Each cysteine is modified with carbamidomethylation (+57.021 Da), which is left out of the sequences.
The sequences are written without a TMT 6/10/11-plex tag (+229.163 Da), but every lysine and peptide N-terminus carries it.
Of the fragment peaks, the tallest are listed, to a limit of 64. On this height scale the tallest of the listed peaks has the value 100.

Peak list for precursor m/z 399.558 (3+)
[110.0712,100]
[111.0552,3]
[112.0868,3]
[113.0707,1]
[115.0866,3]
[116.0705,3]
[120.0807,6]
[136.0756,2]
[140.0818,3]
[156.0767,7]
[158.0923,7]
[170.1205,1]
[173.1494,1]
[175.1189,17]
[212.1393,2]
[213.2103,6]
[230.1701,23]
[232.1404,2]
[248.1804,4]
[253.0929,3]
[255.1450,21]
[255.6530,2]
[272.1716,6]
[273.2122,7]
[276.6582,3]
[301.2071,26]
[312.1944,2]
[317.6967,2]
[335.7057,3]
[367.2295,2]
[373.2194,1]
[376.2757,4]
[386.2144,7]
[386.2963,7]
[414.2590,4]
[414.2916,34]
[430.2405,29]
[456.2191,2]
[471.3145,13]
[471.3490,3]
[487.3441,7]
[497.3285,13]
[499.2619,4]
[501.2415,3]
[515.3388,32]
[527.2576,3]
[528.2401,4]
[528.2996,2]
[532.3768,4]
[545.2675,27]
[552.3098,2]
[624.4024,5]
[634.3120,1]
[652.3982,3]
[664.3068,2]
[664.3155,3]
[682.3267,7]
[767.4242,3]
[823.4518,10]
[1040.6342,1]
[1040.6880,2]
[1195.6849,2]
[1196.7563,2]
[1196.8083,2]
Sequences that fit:
1) ALTHN[+0.9840]GTPR - 0.99
Monoisotopic mass: 1195.6512 Da | Share of listed intensity explained: 76% | Protein match: Ras-related GTP-binding protein C (RRAGC, Q9HB90)
Labelled peaks: 110.0712: immonium H | 112.0868: immonium R-NH3 | 158.0923: y1-NH3 | 175.1189: y1 | 230.1701: cleaved tag | 253.0929: internal HN[+0.9840] | 255.1450: y2-NH3 | 272.1716: y2 | 273.2122: a1 | 301.2071: b1 | 317.6967: b4-H2O^2 | 373.2194: y3 | 386.2963: a2 | 414.2916: b2 | 430.2405: y4 | 487.3441: a3 | 497.3285: b3-H2O | 515.3388: b3 | 527.2576: y5-H2O | 528.2401: y5-NH3 | 545.2675: y5 | 624.4024: a4 | 652.3982: b4 | 664.3155: y6-H2O | 682.3267: y6 | 767.4242: b5

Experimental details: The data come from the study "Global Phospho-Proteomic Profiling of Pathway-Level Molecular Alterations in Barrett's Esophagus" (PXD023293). The material is from Homo sapiens. Experimental condition: material: esophageal biopsy; multiplexed: Barrett's esophagus, paired adjacent normal and non-Barrett's control biopsies. Proteins were proteolysed with trypsin. Data acquired on Q Exactive HF-X. Multiply charged fragments may be listed at their singly charged m/z, since the data were charge-deconvoluted.